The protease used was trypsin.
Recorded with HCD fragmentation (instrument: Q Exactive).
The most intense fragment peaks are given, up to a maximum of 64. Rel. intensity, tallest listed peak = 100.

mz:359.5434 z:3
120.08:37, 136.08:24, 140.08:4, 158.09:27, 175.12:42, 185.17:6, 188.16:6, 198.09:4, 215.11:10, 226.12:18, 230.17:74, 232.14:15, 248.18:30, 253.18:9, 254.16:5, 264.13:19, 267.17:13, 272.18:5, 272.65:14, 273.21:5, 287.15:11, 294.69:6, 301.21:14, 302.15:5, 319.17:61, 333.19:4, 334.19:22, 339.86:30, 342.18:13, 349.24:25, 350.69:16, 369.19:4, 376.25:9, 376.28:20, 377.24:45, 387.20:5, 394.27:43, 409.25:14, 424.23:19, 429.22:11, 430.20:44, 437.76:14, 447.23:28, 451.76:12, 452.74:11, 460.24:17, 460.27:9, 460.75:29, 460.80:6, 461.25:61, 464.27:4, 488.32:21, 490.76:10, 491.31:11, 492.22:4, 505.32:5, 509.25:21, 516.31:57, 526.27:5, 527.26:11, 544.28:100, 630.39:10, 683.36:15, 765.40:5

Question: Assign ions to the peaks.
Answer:
y5+: 544.28
tag ion: 230.17
y3+: 319.17
b2-NH3+: 516.31
b1+: 377.24
y4-NH3+: 430.20
y1+: 175.12
imm(F): 120.08
y4+: 447.23
y1-NH3+: 158.09
a1+: 349.24
y5-NH3++: 264.13
int(PQ): 226.12
y6++: 350.69
y6-NH3+: 683.36
y2+: 232.14
y5++: 272.65
b2++: 267.17
y6-NH3++: 342.18
b6++: 451.76
y4-H2O+: 429.22
y5-NH3+: 527.26
b3+: 630.39
y2-NH3+: 215.11
y5-H2O+: 526.27
int(RP): 254.16
y3-NH3+: 302.15

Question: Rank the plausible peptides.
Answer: (tmt)-FRPQSGR
Reliability: 99%

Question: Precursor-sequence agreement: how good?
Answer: -0.6 ppm, based on a calculated m/z of 359.5436.